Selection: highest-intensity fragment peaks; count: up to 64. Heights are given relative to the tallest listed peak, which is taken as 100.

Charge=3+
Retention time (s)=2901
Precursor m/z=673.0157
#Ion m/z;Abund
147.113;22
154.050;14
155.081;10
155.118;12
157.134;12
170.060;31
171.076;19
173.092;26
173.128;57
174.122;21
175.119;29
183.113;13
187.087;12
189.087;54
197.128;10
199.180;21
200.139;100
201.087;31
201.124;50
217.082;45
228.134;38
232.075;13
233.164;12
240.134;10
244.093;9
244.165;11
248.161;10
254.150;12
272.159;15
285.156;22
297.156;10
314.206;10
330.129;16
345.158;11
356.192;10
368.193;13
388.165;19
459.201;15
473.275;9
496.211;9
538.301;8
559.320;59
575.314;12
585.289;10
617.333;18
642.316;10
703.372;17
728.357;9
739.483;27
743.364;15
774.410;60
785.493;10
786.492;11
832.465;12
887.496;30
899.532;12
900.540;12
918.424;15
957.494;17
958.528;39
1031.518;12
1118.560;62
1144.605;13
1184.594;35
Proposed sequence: (cam)-VQASLAANTFTITGHAETK
Certainty: 35%
Matched peaks:
y1	147.113
y2	248.161
b2	285.156
b3	356.192
b5-H2O	538.301
y5	585.289
y6	642.316
y7	743.364
y9	957.494

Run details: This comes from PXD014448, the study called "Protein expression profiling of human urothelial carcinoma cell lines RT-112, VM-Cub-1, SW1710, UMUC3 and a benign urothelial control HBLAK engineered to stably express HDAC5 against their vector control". Sample origin: Homo sapiens. Sample details: strain: UM-UC-3; material: cultured cells; genotype: empty vector control; health: urothelial carcinoma; medium: DMEM GlutaMAX with 10% fetal calf serum. Digestion: trypsin. Fragment spectra were generated by HCD and measured on Q Exactive.